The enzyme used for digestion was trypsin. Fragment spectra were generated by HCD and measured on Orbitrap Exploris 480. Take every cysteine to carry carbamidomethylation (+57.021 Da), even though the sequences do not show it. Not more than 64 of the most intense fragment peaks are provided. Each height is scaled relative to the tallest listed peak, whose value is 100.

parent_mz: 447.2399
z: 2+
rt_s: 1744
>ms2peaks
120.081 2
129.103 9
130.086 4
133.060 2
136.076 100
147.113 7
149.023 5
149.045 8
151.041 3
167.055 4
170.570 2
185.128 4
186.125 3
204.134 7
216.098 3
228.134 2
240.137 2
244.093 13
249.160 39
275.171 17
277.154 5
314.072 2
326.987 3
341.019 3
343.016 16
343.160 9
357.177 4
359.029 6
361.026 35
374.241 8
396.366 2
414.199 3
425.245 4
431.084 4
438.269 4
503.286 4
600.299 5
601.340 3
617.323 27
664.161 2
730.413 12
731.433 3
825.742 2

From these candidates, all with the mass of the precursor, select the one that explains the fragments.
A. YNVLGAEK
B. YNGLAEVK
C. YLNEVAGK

C: YLNEVAGK.

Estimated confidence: 0.99
Interpreted peaks:
y1 147.113
y2 204.134
y3 275.171
y4 374.241
y5 503.286
y6 617.323
y7 730.413
b2 277.154
y1-H2O 129.103
y1-NH3 130.086
y2-H2O 186.125
y6-NH3 600.299
a2 249.160
internal NE-CO 216.098
internal LN 228.134
internal NE 244.093
internal NEV 343.160
internal LNE 357.177
internal NEVA 414.199
Y immonium 136.076